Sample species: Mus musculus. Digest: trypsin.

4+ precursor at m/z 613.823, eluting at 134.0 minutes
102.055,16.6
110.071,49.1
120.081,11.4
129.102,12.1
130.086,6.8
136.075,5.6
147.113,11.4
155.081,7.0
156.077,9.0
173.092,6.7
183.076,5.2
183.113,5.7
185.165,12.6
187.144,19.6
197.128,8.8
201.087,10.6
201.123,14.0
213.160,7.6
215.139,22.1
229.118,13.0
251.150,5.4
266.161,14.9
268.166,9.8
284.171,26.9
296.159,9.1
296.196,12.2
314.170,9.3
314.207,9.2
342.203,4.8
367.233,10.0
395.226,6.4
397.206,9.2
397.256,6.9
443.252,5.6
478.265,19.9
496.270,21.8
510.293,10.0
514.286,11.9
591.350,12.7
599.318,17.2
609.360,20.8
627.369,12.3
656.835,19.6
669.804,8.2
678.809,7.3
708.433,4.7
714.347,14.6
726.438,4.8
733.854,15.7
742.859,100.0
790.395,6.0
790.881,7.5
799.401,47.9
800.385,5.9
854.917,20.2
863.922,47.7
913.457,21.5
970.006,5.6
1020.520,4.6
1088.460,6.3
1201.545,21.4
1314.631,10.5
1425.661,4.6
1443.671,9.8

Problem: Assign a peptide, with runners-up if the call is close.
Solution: EAIVTLVELGDDWERTEVLHK
Certainty: 99%

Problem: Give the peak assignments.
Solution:
102.055 → a1
110.071 → immonium H
129.102 → y1-H2O
130.086 → y1-NH3
147.113 → y1
173.092 → a2
183.076 → b2-H2O
183.113 → internal VT-H2O
185.165 → internal IV-CO
187.144 → internal TL-CO
197.128 → internal TL-H2O
201.087 → b2
201.123 → internal VT
213.160 → internal IV
215.139 → internal TL
229.118 → internal VE
251.150 → internal LH
266.161 → y2-H2O
284.171 → y2
296.159 → b3-H2O
296.196 → internal IVT-H2O
314.170 → b3
314.207 → internal IVT
342.203 → internal LVE
395.226 → b4-H2O
397.256 → y3
443.252 → internal TLVE
514.286 → b5
599.318 → y9(2+)
609.360 → b6-H2O
627.369 → b6
656.835 → y10(2+)
708.433 → b7-H2O
714.347 → y11(2+)
726.438 → b7
733.854 → y12-H2O(2+)
742.859 → y12(2+)
790.395 → y13-H2O(2+)
790.881 → y13-NH3(2+)
799.401 → y13(2+)
913.457 → y15(2+)
970.006 → y16(2+)
1020.520 → y17(2+)